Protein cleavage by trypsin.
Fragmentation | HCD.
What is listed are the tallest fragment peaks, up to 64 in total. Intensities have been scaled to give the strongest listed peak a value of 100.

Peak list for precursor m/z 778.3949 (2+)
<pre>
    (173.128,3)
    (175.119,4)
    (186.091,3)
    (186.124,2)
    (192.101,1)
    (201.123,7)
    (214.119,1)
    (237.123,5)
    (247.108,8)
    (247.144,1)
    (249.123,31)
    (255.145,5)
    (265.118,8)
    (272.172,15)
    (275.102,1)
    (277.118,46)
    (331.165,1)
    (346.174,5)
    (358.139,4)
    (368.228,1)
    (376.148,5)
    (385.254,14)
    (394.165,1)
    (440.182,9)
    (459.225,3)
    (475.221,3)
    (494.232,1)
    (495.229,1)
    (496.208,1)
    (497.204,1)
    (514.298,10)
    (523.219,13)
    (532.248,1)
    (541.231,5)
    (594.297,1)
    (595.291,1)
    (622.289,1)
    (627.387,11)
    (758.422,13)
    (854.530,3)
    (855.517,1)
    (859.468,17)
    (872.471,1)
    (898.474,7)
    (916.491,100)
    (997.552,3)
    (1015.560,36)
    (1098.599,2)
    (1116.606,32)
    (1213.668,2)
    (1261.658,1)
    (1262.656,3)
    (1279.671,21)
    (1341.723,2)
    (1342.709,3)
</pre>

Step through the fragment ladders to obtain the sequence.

Precursor m/z = 778.3949, charge = 2+, neutral mass = 1554.775 Da.

y ladder from the C-terminus, baseline water + proton = 19.018:
y1 175.119: +156.101 = R
y2 272.172: +97.053 = P
y3 385.254: +113.082 = L/I
y4 514.298: +129.044 = E
y5 627.387: +113.089 = L/I
y6 758.422: +131.035 = M
y7 859.468: +101.046 = T
y8 916.491: +57.023 = G
y9 1015.560: +99.069 = V
y10 1116.606: +101.046 = T
y11 1279.671: +163.065 = Y
The whole peptide (MH+) lies 276.11 above the last y ion, matching a gap, perhaps E + F

The b series goes from the N-terminus, and its starting value is a proton (1.007):
b2 277.118: +276.111 = a gap, perhaps E + F
b3 440.182: +163.064 = Y
b4 541.231: +101.049 = T

From these steps alone: [276.111 Da]YTVGTMLELPR. L is written for L/I.

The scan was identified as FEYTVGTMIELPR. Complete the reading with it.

276.111: FE, 276.111 by calculation
The whole peptide comes to 1554.775 Da, against 1554.775 measured.

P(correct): 99%
Peak assignments: 173.128 [internal TV-CO], 175.119 [y1], 201.123 [internal TV], 237.123 [internal YT-CO], 247.108 [internal YT-H2O], 249.123 [a2], 255.145 [y2-NH3], 265.118 [internal YT], 272.172 [y2], 277.118 [b2], 368.228 [y3-NH3], 385.254 [y3], 440.182 [b3], 475.221 [internal TMIE], 514.298 [y4], 523.219 [b4-H2O], 541.231 [b4], 622.289 [b5-H2O], 627.387 [y5], 758.422 [y6], 859.468 [y7], 898.474 [y8-H2O], 916.491 [y8], 997.552 [y9-H2O], 1015.560 [y9], 1098.599 [y10-H2O], 1116.606 [y10], 1261.658 [y11-H2O], 1279.671 [y11]